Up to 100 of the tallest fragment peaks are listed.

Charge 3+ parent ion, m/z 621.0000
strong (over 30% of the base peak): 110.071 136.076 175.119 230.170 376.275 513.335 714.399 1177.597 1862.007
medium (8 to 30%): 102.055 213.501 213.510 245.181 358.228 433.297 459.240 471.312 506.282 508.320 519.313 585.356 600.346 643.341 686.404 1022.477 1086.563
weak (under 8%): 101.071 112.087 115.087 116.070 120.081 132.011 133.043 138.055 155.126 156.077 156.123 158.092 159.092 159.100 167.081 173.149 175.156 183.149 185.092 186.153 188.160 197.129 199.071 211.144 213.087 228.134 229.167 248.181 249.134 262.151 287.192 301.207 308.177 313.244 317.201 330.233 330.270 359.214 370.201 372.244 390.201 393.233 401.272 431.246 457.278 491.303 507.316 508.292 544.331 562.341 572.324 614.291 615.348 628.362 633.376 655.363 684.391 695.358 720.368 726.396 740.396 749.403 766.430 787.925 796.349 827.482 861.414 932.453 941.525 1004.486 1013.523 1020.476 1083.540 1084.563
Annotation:
intact tag 230.17
y1 376.28
imm(H) 110.07
imm(Y) 136.08
b4 714.40
y2 513.34
b3 585.36
b1 358.23
imm(E) 102.06
b2 471.31
a4 686.40
b6 941.53
b5 827.48
y3 628.36
y4-H2O++ 370.20
imm(Q) 101.07
a1 330.23
Candidate: [TMT6plex]-QLNEINYEDHK[TMT6plex] (high, 99%)
Modifications: a TMT 6/10/11-plex tag on the N-terminus and a TMT 6/10/11-plex tag on K11; Chemical formula: C76[13C]8H131N19[15N]2O26; Mass error: -0.1 ppm; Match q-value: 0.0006; Taxon: Homo sapiens; Precursor neutral mass: 1859.978 Da; Order not shown by the fragments: Y7-E8

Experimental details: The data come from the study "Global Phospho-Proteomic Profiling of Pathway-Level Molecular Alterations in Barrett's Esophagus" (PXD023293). The sample was prepared from Homo sapiens. The sample: material: esophageal biopsy; multiplexed: Barrett's esophagus, paired adjacent normal and non-Barrett's control biopsies. Digested with trypsin. Mass spectrometer used: Q Exactive HF-X. These are deconvoluted peaks, so an ion of higher charge, the precursor included, can appear at its 1+ m/z.